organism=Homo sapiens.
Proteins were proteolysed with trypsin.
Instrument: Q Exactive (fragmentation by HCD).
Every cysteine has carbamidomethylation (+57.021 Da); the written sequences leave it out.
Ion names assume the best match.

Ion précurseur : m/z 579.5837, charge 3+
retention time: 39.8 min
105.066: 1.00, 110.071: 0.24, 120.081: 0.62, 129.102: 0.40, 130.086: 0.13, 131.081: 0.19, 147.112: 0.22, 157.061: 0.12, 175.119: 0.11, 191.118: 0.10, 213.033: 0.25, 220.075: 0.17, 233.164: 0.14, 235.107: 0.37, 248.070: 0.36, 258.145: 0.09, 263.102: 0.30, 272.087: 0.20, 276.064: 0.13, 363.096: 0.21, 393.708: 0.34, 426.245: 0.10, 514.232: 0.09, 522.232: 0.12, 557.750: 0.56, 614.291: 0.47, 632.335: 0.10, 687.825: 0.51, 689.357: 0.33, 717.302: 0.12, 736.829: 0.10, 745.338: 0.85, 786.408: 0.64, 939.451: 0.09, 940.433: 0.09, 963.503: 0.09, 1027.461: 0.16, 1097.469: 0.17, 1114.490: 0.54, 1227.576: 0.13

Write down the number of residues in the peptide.
It has 14 residues.

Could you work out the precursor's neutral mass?
Multiplying (m/z − 1.00728) by 3 gives a neutral mass of 1735.729 Da.

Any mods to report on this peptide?
No modification to report.

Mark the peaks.
147.112 y1
522.232 y4
940.433 y7
1027.461 y8
514.232 y8(2+)
1114.490 y9
557.750 y9(2+)
1227.576 y10
614.291 y10(2+)
687.825 y11(2+)
745.338 y12(2+)
248.070 b2
363.096 b3
129.102 y1-18
130.086 y1-17
258.145 y2-17
1097.469 y9-17
736.829 y12-17(2+)
220.075 a2
235.107 int. SF
263.102 int. DF
276.064 int. CD
120.081 Imm-F

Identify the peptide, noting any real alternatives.
#1 SCDFLSSFRDSCQK [0.99]

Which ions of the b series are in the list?
b2 and b3.

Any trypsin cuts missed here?
1 (after R9).